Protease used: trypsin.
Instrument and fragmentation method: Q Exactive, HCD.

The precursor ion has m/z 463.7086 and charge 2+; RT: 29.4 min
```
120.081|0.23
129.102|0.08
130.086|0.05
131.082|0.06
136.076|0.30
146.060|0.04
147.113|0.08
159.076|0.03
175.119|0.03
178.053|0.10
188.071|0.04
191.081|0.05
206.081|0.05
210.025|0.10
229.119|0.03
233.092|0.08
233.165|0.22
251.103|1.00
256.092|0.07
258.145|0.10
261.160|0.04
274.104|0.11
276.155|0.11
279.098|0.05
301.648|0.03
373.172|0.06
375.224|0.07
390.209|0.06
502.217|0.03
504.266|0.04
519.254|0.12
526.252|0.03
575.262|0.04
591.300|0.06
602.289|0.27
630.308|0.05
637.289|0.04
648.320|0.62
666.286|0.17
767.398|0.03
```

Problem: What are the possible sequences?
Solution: DYGSEVEK
Est. probability: 0.99
Other possibilities: none

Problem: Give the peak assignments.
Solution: y1-H2O (129.102); y1-NH3 (130.086); imm Y (136.076); y1 (147.113); internal-EV (229.119); a2 (251.103); internal-GSE-H2O (256.092); y2-H2O (258.145); internal-GSE (274.104); y2 (276.155); b2 (279.098); internal-GSEV (373.172); y3 (375.224); y4 (504.266); y5 (591.300); y6-H2O (630.308); y6 (648.320)

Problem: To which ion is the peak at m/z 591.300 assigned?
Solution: m/z 591.300 = y5; the last 5 residues (SEVEK), charge 1+.